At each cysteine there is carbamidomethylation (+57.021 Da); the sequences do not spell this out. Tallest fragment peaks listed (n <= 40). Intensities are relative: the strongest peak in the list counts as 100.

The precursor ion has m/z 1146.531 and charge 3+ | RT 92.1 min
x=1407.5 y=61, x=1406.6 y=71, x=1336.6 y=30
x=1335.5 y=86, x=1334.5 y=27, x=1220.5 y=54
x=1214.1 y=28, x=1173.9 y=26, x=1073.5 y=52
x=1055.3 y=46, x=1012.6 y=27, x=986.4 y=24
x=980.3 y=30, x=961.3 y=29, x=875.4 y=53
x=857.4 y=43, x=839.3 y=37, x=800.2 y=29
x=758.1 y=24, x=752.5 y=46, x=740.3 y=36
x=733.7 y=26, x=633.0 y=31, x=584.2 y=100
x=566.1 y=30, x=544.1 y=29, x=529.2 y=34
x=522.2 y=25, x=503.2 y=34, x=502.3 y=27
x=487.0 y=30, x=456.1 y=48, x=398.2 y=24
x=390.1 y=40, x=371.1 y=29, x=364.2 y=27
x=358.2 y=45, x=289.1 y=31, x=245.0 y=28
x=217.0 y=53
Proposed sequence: EGSLCQTVSEPEDNQPFLADFSSFSYLELK - 90%
Mods: only the fixed ones
Intensity explained: 43%
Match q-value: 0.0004
Precursor neutral mass: 3436.571 Da
Order not fixed by the main ion series: E1-V8, S9-L18, S23-F24, S25-Y26, L27-K30
Interpreted peaks: 502.3 = y4; 752.5 = y6; 986.4 = y8; 1073.5 = y9; 1220.5 = y10; 1335.5 = y11; 1406.6 = y12; 875.4 = b8; 371.1 = y3-18; 529.2 = b5-18; 857.4 = b8-18; 1334.5 = b24-18^2; 1173.9 = y20^2 or b21-18^2; 1336.6 = y11+i; 1407.5 = y12+i

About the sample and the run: The proteins were cleaved with trypsin. MS2 fragmentation method: HCD. Low-resolution MS/MS; allow 0.5 m/z on fragment masses.